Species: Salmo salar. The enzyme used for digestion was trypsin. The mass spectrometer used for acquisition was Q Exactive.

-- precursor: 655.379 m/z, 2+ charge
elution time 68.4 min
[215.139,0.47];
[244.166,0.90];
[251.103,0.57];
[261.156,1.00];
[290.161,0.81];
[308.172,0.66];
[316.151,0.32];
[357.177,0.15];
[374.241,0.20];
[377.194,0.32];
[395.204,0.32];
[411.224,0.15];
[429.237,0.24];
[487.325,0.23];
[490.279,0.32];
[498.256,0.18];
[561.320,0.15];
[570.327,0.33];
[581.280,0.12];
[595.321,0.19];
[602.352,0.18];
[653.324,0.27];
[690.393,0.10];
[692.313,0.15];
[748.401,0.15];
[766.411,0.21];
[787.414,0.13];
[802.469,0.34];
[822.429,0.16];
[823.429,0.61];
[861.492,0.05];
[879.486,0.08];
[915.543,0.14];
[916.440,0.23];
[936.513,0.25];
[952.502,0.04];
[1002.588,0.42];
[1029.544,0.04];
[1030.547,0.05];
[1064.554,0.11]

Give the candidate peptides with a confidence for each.
GIHSISIDLINK
Certainty: almost certain

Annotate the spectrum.
* 261.156 = y2
* 290.161 = b3-H2O
* 308.172 = b3
* 316.151 = SID internal
* 374.241 = y3
* 377.194 = b4-H2O
* 395.204 = b4
* 429.237 = ISID internal
* 487.325 = y4
* 490.279 = b5-H2O
* 561.320 = y10-H2O++
* 570.327 = y10++
* 595.321 = b6
* 602.352 = y5
* 690.393 = b7-H2O
* 802.469 = y7
* 823.429 = b8
* 936.513 = b9
* 1002.588 = y9

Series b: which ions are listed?
b3, b4, b6, b8 and b9.

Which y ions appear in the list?
y2, y3, y4, y5, y7, y9 and y10.

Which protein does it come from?
Apolipoprotein B-100 (LOC123723740, A0A1S3M8S7), residues 1065 to 1076 (not unique: other genes encoding it, 1).

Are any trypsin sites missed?
None.